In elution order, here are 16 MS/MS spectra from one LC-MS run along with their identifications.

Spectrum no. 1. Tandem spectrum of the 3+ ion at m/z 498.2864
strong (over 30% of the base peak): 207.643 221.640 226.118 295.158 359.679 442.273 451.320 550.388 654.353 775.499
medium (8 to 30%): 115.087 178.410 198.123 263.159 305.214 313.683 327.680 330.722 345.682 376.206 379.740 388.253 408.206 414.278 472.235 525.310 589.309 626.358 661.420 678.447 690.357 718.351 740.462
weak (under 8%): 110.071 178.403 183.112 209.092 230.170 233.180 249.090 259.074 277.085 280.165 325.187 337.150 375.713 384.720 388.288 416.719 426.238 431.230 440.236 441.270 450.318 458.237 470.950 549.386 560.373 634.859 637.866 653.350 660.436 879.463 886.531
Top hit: [TMTpro]-HM[Oxidation]EPQVK[TMTpro] (near certain)
Explained intensity: 74%; Bond coverage: 6 of 6; Order not fixed by the main ion series: none
Peak assignments: y1 at 451.320 | y2 at 550.388 | y3 at 678.447 | y4 at 775.499 | y4 2+ at 388.253 | b1 at 442.273 | b1 2+ at 221.640 | b2 at 589.309 | b2 2+ at 295.158 | b3 at 718.351 | b3 2+ at 359.679 | b4 2+ at 408.206 | b5 2+ at 472.235 | y3-H2O at 660.436 | y3-NH3 at 661.420 | y4-NH3 2+ at 379.740 | y5-H2O at 886.531 | b2-CH4SO at 525.310 | b3-CH4SO at 654.353 | b5-CH4SO at 879.463 | a1 at 414.278 | a3 at 690.357 | internal PQ-CO at 198.123 | internal PQ at 226.118 | internal M[Oxidation]E-CO at 249.090 | internal M[Oxidation]E-H2O at 259.074 | internal M[Oxidation]E at 277.085 | internal PQV at 325.187 | imm H at 110.071 | intact tag at 305.214

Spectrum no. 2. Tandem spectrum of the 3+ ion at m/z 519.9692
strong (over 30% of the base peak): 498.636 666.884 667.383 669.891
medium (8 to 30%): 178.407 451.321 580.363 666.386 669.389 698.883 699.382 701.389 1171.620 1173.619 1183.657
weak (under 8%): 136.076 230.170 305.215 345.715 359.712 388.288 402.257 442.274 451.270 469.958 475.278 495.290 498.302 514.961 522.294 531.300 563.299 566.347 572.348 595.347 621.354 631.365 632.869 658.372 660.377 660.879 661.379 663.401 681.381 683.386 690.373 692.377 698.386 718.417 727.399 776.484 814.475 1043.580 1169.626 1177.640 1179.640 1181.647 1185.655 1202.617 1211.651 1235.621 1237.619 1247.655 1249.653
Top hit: [TMTpro]-RQELM[Oxidation]EK[TMTpro] (very likely)
Explained intensity: 31%; Bond coverage: 4 of 6; Order not fixed by the main ion series: R1-E3
Peak assignments: y1 at 451.321 | y2 at 580.363 | y3 at 727.399 | b3 at 718.417 | b3 2+ at 359.712 | y3-CH4SO at 663.401 | y4-CH4SO at 776.484 | b2-NH3 at 572.348 | b3-NH3 at 701.389 | b4-NH3 at 814.475 | b6-CH4SO at 1043.580 | parent-CH4SO 3+ at 498.636 | intact tag at 305.215

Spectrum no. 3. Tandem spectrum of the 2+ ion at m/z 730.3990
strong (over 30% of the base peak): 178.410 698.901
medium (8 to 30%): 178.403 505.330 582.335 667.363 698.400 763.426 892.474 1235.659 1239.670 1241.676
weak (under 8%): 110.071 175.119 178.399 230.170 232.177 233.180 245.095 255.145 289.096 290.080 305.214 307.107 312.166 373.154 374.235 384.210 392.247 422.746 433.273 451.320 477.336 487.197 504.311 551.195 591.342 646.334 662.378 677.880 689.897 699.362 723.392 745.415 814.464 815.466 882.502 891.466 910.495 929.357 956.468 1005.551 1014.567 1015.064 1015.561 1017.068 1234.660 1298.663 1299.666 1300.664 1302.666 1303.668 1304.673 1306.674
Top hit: [TMTpro]-SLPPDM[Oxidation]VAGPR (very likely)
Explained intensity: 13%; Bond coverage: 4 of 10; Order not fixed by the main ion series: P3-D5, M6-P10
Peak assignments: y1 at 175.119 | y6 at 646.334 | b1 at 392.247 | b2 at 505.330 | b5 at 814.464 | y2-NH3 at 255.145 | y3-NH3 at 312.166 | y6-CH4SO at 582.335 | y9-CH4SO at 891.466 | a2 at 477.336 | parent-CH4SO 2+ at 698.400 | intact tag at 305.214

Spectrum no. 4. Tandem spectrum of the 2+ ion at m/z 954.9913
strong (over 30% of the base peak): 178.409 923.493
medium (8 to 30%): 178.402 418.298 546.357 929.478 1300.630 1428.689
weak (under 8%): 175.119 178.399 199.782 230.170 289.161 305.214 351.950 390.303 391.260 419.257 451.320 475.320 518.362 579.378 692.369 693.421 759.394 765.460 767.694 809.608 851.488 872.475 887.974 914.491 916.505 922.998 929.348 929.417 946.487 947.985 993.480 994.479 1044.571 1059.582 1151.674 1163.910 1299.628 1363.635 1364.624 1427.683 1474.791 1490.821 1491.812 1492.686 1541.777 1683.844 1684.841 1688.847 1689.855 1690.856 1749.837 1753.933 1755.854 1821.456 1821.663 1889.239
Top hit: [TMTpro]-IGAPSADQTLTNM[Oxidation]NR (very likely)
Explained intensity: 19%; Bond coverage: 7 of 14; Order not fixed by the main ion series: P4-D7, T9-M13
Peak assignments: y1 at 175.119 | y2 at 289.161 | y8 at 993.480 | y12 at 1363.635 | b1 at 418.298 | b2 at 475.320 | b3 at 546.357 | b7 at 916.505 | b8 at 1044.571 | y8-CH4SO at 929.478 | y12-CH4SO at 1299.628 | y14-CH4SO at 1427.683 | a1 at 390.303 | a3 at 518.362 | parent-CH4SO 2+ at 922.998 | parent-NH3 2+ at 946.487 | intact tag at 305.214
Likely interfering peptide: [TMTpro]-NPNELSVSANQK[TMTpro] [z=2] - y1 at 451.320 | y2 at 579.378 | y3 at 693.421 | b4 at 759.394 | y5 at 851.488 | b5 at 872.475 | y11 at 1490.821

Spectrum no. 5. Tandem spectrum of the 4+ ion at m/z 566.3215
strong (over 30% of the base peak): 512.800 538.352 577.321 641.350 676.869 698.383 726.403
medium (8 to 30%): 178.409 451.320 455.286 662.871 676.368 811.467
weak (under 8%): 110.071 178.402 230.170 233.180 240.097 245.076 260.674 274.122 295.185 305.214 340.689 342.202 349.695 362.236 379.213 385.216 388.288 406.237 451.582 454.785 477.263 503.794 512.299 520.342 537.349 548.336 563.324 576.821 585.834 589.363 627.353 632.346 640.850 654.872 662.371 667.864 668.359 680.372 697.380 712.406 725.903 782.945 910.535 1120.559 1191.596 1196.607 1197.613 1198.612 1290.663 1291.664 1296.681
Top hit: [TMTpro]-GDK[TMTpro]DEQAVLC[Carbamidomethyl]SK[TMTpro] (near certain)
Explained intensity: 77%; Bond coverage: 11 of 11; Order not fixed by the main ion series: none
Peak assignments: y1 at 451.320 | y2 at 538.352 | y3 at 698.383 | y3 2+ at 349.695 | y4 at 811.467 | y4 2+ at 406.237 | y5 at 910.535 | b1 at 362.236 | b2 at 477.263 | b3 2+ at 455.286 | b4 2+ at 512.800 | b5 2+ at 577.321 | b6 2+ at 641.350 | b7 2+ at 676.869 | b8 2+ at 726.403 | b9 2+ at 782.945 | y2-H2O at 520.342 | y2-H2O 2+ at 260.674 | y3-H2O at 680.372 | y3-H2O 2+ at 340.689 | b4-H2O 2+ at 503.794 | b6-H2O 2+ at 632.346 | b7-H2O 2+ at 667.864 | b7-NH3 2+ at 668.359 | internal DE at 245.076 | internal LC[Carbamidomethyl] at 274.122 | internal DK[TMTpro] at 548.336 | intact tag at 305.214

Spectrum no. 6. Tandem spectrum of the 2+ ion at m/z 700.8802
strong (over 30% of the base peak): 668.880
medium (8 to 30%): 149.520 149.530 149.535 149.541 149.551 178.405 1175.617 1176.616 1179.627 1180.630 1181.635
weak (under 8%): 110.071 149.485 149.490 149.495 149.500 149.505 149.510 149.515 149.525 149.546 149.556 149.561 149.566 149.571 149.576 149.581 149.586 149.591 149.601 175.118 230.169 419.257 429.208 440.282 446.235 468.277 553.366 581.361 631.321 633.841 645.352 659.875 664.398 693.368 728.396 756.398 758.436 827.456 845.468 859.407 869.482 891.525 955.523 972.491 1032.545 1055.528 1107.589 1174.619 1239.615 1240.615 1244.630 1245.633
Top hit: [TMTpro]-YIM[Oxidation]LNPSSR (very likely)
Explained intensity: 33%; Bond coverage: 5 of 8; Order not fixed by the main ion series: L4-N5, P6-S8
Peak assignments: y1 at 175.118 | y4 at 446.235 | b1 at 468.277 | b2 at 581.361 | b3 at 728.396 | b5 at 955.523 | y4-NH3 at 429.208 | y7-CH4SO at 756.398 | y8-CH4SO at 869.482 | b3-CH4SO at 664.398 | b5-CH4SO at 891.525 | a1 at 440.282 | a2 at 553.366 | parent-CH4SO 2+ at 668.880
Likely interfering peptide: [TMTpro]-NPEISHM[Oxidation]LNNPDIMR [z=3] - y5 at 631.321 | b3 at 645.352 | b4 at 758.436 | b5 at 845.468 | y7 at 859.407 | y8 at 972.491

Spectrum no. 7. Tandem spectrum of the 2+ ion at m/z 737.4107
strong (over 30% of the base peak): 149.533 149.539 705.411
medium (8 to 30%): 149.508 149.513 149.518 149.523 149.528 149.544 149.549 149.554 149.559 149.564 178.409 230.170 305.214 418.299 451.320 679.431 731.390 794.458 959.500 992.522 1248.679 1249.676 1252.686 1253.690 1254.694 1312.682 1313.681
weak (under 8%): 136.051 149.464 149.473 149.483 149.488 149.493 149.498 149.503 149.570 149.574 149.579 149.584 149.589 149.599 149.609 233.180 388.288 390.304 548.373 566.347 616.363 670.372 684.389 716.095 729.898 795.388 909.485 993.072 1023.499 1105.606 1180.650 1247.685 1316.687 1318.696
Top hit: [TMTpro]-LM[Oxidation]DDLDK[TMTpro] (very likely)
Explained intensity: 33%; Bond coverage: 6 of 6; Order not fixed by the main ion series: none
Peak assignments: y1 at 451.320 | y2 at 566.347 | y3 at 679.431 | y4 at 794.458 | y5 at 909.485 | b1 at 418.299 | b4 at 795.388 | b6 at 1023.499 | y6-CH4SO at 992.522 | b3-CH4SO at 616.363 | b4-CH4SO at 731.390 | b6-CH4SO at 959.500 | a1 at 390.304 | parent-CH4SO 2+ at 705.411 | intact tag at 305.214

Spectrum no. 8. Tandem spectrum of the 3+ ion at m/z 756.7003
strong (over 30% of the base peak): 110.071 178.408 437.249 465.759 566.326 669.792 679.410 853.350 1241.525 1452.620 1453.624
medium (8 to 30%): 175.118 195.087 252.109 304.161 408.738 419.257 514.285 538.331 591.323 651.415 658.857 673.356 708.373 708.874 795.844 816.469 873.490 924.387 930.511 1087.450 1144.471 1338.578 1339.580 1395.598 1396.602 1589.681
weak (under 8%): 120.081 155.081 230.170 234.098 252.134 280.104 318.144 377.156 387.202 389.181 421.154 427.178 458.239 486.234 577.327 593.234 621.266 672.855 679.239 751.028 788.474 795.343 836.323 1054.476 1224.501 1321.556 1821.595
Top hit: [TMTpro]-NFIHGGPPGYAPYC[Carbamidomethyl]EER (near certain)
Explained intensity: 90%; Bond coverage: 14 of 16; Order not fixed by the main ion series: P12-Y13, C14-E15
Peak assignments: y1 at 175.118 | y2 at 304.161 | y4 at 593.234 | y6 at 853.350 | y6 2+ at 427.178 | y7 at 924.387 | y8 at 1087.450 | y9 at 1144.471 | y10 at 1241.525 | y10 2+ at 621.266 | y11 at 1338.578 | y11 2+ at 669.792 | y12 at 1395.598 | y13 at 1452.620 | y14 at 1589.681 | y14 2+ at 795.343 | b1 at 419.257 | b2 at 566.326 | b3 at 679.410 | b4 at 816.469 | b4 2+ at 408.738 | b5 at 873.490 | b5 2+ at 437.249 | b6 at 930.511 | b6 2+ at 465.759 | b7 2+ at 514.285 | b9 2+ at 591.323 | b10 2+ at 672.855 | b11 2+ at 708.373 | y6-NH3 at 836.323 | y10-NH3 at 1224.501 | y11-NH3 at 1321.556 | a2 at 538.331 | a3 at 651.415 | a4 at 788.474 | parent-NH3 3+ at 751.028 | internal GP at 155.081 | internal HG at 195.087 | internal HGG at 252.109 | internal GPP at 252.134 | internal PGY at 318.144 | internal PGYA at 389.181 | internal PYC[Carbamidomethyl] at 421.154 | internal PPGYA at 486.234 | internal PYC[Carbamidomethyl]EE at 679.239 | imm H at 110.071 | imm F at 120.081 | b10 2+ isotope at 673.356 | b11 2+ isotope at 708.874 | y14 2+ isotope at 795.844 | y11 isotope at 1339.580 | y12 isotope at 1396.602 | y13 isotope at 1453.624

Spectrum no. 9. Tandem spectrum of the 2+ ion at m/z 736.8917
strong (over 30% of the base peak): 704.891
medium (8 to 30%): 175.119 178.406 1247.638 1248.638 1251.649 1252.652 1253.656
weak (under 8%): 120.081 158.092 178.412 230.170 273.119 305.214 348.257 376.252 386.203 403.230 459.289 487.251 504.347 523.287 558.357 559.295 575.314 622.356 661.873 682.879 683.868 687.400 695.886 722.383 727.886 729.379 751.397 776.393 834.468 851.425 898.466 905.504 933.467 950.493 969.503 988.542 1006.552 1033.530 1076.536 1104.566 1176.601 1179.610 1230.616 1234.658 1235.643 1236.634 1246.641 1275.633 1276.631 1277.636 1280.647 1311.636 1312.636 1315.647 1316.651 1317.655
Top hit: [TMTpro]-AM[Oxidation]VEFATLDR (near certain)
Explained intensity: 53%; Bond coverage: 8 of 9; Order not fixed by the main ion series: L8-D9
Peak assignments: y1 at 175.119 | y3 at 403.230 | y5 at 575.314 | y6 at 722.383 | y7 at 851.425 | y8 at 950.493 | b1 at 376.252 | b2 at 523.287 | b3 at 622.356 | b4 at 751.397 | b5 at 898.466 | b6 at 969.503 | y1-NH3 at 158.092 | y2-NH3 at 273.119 | y3-NH3 at 386.203 | y4-NH3 at 487.251 | y8-NH3 at 933.467 | y9-CH4SO at 1033.530 | b2-CH4SO at 459.289 | b3-CH4SO at 558.357 | b4-CH4SO at 687.400 | b5-CH4SO at 834.468 | b6-CH4SO at 905.504 | b7-CH4SO at 1006.552 | b9-CH4SO at 1234.658 | b9-H2O at 1280.647 | a1 at 348.257 | parent-CH4SO 2+ at 704.891 | parent-H2O 2+ at 727.886 | imm F at 120.081 | intact tag at 305.214

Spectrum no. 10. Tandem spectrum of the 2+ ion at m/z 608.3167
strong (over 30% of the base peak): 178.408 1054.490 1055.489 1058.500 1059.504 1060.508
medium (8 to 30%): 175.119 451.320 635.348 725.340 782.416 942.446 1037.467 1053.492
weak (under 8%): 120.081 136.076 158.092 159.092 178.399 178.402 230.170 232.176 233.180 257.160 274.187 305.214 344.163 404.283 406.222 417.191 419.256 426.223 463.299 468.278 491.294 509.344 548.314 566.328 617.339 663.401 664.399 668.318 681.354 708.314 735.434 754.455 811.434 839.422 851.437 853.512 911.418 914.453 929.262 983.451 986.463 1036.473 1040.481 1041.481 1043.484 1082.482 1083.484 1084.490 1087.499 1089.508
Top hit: [TMTpro]-WGSFC[Carbamidomethyl]VR (near certain)
Explained intensity: 18%; Bond coverage: 6 of 6; Order not fixed by the main ion series: none
Peak assignments: y1 at 175.119 | y2 at 274.187 | y5 at 668.318 | y6 at 725.340 | b1 at 491.294 | b2 at 548.314 | b3 at 635.348 | b4 at 782.416 | b5 at 942.446 | y1-NH3 at 158.092 | y2-NH3 at 257.160 | y3-NH3 at 417.191 | y6-NH3 at 708.314 | b3-H2O at 617.339 | a1 at 463.299 | a5 at 914.453 | imm F at 120.081 | imm W at 159.092 | intact tag at 305.214

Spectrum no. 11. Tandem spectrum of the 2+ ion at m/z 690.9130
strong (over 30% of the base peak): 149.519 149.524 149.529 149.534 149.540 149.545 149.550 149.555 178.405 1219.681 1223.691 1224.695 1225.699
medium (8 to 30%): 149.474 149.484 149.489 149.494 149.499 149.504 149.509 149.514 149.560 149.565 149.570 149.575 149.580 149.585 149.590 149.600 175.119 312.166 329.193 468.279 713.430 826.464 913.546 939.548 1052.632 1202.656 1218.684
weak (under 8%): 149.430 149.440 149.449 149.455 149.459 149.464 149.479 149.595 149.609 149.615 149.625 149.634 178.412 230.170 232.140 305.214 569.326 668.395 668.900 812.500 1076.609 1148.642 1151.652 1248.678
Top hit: [TMTpro]-YTVTGLLPGR (near certain)
Explained intensity: 16%; Bond coverage: 8 of 9; Order not fixed by the main ion series: T4-G5
Peak assignments: y1 at 175.119 | y2 at 232.140 | y3 at 329.193 | y7 at 713.430 | y8 at 812.500 | y9 at 913.546 | b1 at 468.279 | b2 at 569.326 | b3 at 668.395 | b5 at 826.464 | b6 at 939.548 | b7 at 1052.632 | y3-NH3 at 312.166 | intact tag at 305.214

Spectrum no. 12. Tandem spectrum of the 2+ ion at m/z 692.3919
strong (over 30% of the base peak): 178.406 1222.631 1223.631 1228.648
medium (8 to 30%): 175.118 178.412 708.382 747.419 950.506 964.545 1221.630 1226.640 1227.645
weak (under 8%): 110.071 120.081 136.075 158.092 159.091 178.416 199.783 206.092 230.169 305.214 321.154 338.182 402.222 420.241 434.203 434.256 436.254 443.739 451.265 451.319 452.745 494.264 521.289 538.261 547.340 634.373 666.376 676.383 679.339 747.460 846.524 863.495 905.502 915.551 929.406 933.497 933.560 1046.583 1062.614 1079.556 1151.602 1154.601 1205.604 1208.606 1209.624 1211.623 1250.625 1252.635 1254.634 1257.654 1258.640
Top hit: [TMTpro]-DTILVSFER (very likely)
Explained intensity: 15%; Bond coverage: 7 of 8; Order not fixed by the main ion series: F7-E8
Peak assignments: y1 at 175.118 | y4 at 538.261 | y7 at 863.495 | y8 at 964.545 | b1 at 420.241 | b2 at 521.289 | b3 at 634.373 | b4 at 747.460 | b5 at 846.524 | b6 at 933.560 | y1-NH3 at 158.092 | y3-NH3 at 434.203 | b6-H2O at 915.551 | b7-H2O at 1062.614 | imm F at 120.081 | intact tag at 305.214
Likely interfering peptide: [TMTpro]-EIEAWIYR [z=2] - y2 at 338.182 | y3 at 451.265 | b2 at 547.340 | b3 at 676.383 | y5 at 708.382 | b4 at 747.419 | b5 at 933.497 | y7 at 950.506 | b6 at 1046.583

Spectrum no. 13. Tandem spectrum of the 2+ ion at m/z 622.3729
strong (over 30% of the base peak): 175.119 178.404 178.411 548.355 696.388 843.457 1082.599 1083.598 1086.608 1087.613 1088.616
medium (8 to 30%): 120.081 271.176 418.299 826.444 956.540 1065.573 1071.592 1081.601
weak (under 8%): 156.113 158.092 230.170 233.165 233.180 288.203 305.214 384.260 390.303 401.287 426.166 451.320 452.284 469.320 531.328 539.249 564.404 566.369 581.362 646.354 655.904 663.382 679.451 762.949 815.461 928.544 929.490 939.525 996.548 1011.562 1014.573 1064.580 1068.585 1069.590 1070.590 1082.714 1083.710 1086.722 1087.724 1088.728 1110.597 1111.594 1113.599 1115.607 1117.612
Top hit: [TMTpro]-IYDFLIR (near certain)
Explained intensity: 40%; Bond coverage: 6 of 6; Order not fixed by the main ion series: none
Peak assignments: y1 at 175.119 | y2 at 288.203 | y3 at 401.287 | y4 at 548.355 | y5 at 663.382 | y6 at 826.444 | b1 at 418.299 | b2 at 581.362 | b3 at 696.388 | b4 at 843.457 | b5 at 956.540 | y1-NH3 at 158.092 | y2-NH3 at 271.176 | y3-NH3 at 384.260 | y4-NH3 at 531.328 | y5-NH3 at 646.354 | a1 at 390.303 | a4 at 815.461 | a5 at 928.544 | internal YDF at 426.166 | internal YDFL at 539.249 | imm F at 120.081 | intact tag at 305.214

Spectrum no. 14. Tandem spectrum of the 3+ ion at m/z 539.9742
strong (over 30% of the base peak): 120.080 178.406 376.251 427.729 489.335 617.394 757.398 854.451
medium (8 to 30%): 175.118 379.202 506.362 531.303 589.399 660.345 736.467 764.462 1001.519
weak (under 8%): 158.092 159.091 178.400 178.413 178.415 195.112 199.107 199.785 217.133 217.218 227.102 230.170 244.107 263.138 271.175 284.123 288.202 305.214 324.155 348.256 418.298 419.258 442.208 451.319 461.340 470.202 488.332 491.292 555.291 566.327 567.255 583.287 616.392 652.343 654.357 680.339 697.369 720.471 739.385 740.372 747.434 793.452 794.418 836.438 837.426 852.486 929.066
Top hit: [TMTpro]-ALQFPPEGWLR (near certain)
Explained intensity: 77%; Bond coverage: 9 of 10; Order not fixed by the main ion series: G8-W9
Peak assignments: y1 at 175.118 | y2 at 288.202 | y4 at 531.303 | y5 at 660.345 | y6 at 757.398 | y6 2+ at 379.202 | y7 at 854.451 | y7 2+ at 427.729 | y8 at 1001.519 | b1 at 376.251 | b2 at 489.335 | b3 at 617.394 | b4 at 764.462 | y1-NH3 at 158.092 | y2-NH3 at 271.175 | y6-H2O at 739.385 | y6-NH3 at 740.372 | y7-H2O at 836.438 | y7-NH3 at 837.426 | b4-NH3 at 747.434 | a1 at 348.256 | a2 at 461.340 | a3 at 589.399 | a4 at 736.467 | internal PP at 195.112 | internal PE-CO at 199.107 | internal PE at 227.102 | internal GW at 244.107 | internal PEG at 284.123 | internal PPE at 324.155 | internal PEGW at 470.202 | internal PPEGW at 567.255 | internal PEGWL at 583.287 | internal PPEGWL at 680.339 | imm F at 120.080 | imm W at 159.091 | intact tag at 305.214

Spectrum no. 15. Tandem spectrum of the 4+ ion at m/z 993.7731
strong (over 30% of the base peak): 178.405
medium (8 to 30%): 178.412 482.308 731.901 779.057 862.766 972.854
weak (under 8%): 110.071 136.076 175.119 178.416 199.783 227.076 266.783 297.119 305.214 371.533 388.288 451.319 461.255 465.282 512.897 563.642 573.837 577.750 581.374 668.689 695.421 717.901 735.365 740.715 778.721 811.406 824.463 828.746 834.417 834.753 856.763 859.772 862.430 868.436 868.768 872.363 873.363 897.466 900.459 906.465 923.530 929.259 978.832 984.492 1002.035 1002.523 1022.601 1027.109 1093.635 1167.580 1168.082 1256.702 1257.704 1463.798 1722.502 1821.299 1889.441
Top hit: [TMTpro]-WEDSAHK[TMTpro]PQSLDTDDPATLYAVVENVPPLR (near certain)
Explained intensity: 34%; Bond coverage: 15 of 29; Order not fixed by the main ion series: W1-D3, S4-K7, P8-D12, T13-D15, P16-A17, P27-L29
Peak assignments: y1 at 175.119 | y4 at 482.308 | y5 at 581.374 | y6 at 695.421 | y7 at 824.463 | y8 at 923.530 | y9 at 1022.601 | y10 at 1093.635 | y11 at 1256.702 | b3 at 735.365 | b7 2+ at 731.901 | b12 2+ at 1002.035 | b15 2+ at 1167.580 | b15 3+ at 778.721 | b17 3+ at 834.753 | b18 3+ at 868.436 | y4-NH3 at 465.282 | imm H at 110.071 | imm Y at 136.076 | intact tag at 305.214 | b15 3+ isotope at 779.057 | b18 3+ isotope at 868.768 | b15 2+ isotope at 1168.082 | y11 isotope at 1257.704

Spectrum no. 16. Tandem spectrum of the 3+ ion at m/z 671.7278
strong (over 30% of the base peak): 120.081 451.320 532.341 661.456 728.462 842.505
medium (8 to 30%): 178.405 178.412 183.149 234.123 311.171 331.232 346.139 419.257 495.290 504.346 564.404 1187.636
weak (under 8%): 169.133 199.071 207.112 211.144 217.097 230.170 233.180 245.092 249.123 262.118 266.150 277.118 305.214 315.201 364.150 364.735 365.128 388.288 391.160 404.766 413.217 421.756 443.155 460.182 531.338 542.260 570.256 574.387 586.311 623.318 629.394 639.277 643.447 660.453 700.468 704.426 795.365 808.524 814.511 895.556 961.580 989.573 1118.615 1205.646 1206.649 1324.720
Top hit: [TMTpro]-NLPVNFESFPLK[TMTpro] (near certain)
Explained intensity: 83%; Bond coverage: 11 of 11; Order not fixed by the main ion series: none
Peak assignments: y1 at 451.320 | y2 at 564.404 | y3 at 661.456 | y3 2+ at 331.232 | y4 at 808.524 | y4 2+ at 404.766 | y5 at 895.556 | b1 at 419.257 | b2 at 532.341 | b3 at 629.394 | b4 at 728.462 | b5 at 842.505 | b6 at 989.573 | b7 at 1118.615 | b8 at 1205.646 | y3-H2O at 643.447 | b8-H2O at 1187.636 | a2 at 504.346 | a4 at 700.468 | a5 at 814.511 | a6 at 961.580 | internal LP-CO at 183.149 | internal LP at 211.144 | internal NF-CO at 234.123 | internal FE-CO at 249.123 | internal NF at 262.118 | internal FE at 277.118 | internal PVN at 311.171 | internal FES-H2O at 346.139 | internal FES at 364.150 | internal NFE at 391.160 | imm F at 120.081 | intact tag at 305.214

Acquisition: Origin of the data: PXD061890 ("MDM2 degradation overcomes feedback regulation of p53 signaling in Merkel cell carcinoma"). The sample was taken from Homo sapiens. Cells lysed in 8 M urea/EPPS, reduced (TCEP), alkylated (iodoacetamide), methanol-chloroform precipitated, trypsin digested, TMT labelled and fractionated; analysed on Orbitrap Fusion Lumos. Proteins were subjected to digestion with trypsin. Fragmentation: HCD; instrument: Orbitrap Fusion Lumos.